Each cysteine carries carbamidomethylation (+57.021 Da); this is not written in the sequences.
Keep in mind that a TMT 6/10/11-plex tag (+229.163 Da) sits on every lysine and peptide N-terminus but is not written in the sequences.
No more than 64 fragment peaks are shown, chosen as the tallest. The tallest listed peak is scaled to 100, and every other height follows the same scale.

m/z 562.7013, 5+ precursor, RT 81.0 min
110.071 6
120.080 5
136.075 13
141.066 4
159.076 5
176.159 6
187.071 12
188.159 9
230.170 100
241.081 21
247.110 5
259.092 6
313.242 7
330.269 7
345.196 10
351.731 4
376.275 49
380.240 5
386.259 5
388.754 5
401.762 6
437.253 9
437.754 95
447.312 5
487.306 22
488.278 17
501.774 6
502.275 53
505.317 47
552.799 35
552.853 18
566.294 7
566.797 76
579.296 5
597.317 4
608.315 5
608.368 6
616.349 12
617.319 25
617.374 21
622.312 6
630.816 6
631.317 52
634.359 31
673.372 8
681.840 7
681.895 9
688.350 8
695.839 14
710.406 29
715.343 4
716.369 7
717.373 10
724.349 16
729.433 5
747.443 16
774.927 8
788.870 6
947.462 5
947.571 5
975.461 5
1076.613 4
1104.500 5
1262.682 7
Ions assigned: y1 = 376.275, y2 = 505.317, y3 = 634.359, y4 = 747.443, y5++ = 552.853, y6++ = 617.374, y7++ = 681.895, y8++ = 710.406, y9++ = 774.927, b1 = 345.196, b2++ = 351.731, b3++ = 380.240, b4++ = 437.754, b5++ = 502.275, b6++ = 566.797, b7++ = 631.317, b8++ = 695.839, b9++ = 724.349, b10++ = 788.870, b12+++ = 688.350, y2-H2O = 487.306, y3-H2O = 616.349, y4-H2O = 729.433, y6-H2O++ = 608.368, b7-H2O++ = 622.312, b9-H2O++ = 715.343, internal-EG-CO = 159.076, internal-EG = 187.071, internal-EE-H2O = 241.081, internal-EE = 259.092, internal-GEEK = 673.372, intact tag = 230.170
Potential peptides: {"DKGDEEEEGEEKLEEK": "almost certain, 99%"}
Mods: only the fixed ones
Error: +0.5 ppm
Matched intensity: 75%
Cleavages seen: 15 of 15
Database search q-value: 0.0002
Measured neutral mass: 2808.470 Da

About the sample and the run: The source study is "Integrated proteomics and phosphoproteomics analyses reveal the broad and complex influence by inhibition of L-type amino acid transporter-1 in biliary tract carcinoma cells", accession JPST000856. Sample: Homo sapiens. Sample conditions: strain: KKU-100; material: biliary tract cancer cells; extract: whole proteome. The protein sample was treated with trypsin for digestion. Spectrometer: Q Exactive.